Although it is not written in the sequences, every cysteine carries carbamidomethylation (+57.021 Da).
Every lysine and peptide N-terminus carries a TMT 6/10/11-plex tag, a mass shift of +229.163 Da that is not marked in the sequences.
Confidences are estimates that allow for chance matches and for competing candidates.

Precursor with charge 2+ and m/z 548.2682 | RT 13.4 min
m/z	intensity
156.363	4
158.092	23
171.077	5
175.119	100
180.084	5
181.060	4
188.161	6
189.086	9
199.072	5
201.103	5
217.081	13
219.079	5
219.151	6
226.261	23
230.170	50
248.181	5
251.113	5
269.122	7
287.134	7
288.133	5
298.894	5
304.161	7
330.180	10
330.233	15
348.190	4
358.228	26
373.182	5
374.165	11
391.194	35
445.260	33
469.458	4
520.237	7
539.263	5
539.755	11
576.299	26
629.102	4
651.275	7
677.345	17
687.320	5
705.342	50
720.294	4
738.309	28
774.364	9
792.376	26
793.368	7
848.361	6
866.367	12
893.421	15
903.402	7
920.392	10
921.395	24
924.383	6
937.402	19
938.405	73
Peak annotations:
175.119 y1
304.161 y2
391.194 y3
520.237 y4
651.275 y5
738.309 y6
358.228 b1
445.260 b2
576.299 b3
705.342 b4
792.376 b5
158.092 y1-NH3
287.134 y2-NH3
373.182 y3-H2O
374.165 y3-NH3
720.294 y6-H2O
774.364 b5-H2O
903.402 b6-H2O
330.233 a1
677.345 a4
539.263 parent-H2O 2+
539.755 parent-NH3 2+
189.086 int(ES-CO)
199.072 int(ES-H2O)
217.081 int(ES)
219.079 int(SM)
230.170 intact tag
Best candidate: QSMESER (confidence 0.99)
Molecular formula: C40[13C]4H75N12[15N]O17S
Mass error: -1.0 ppm
Intensity explained: 66%
Backbone bonds with an ion: 6 of 6
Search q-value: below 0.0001
Protein's organism: Homo sapiens
Residues the ladder does not order: none

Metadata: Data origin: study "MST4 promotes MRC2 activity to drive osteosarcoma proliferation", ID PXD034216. Sample origin: Homo sapiens. The sample: strain: SaOS-2; material: osteosarcoma cells; tmt mix: MST4 overexpression and empty vector control, three replicates each. Enzyme used for proteolysis: trypsin. Instrument and fragmentation method: Orbitrap Fusion, HCD.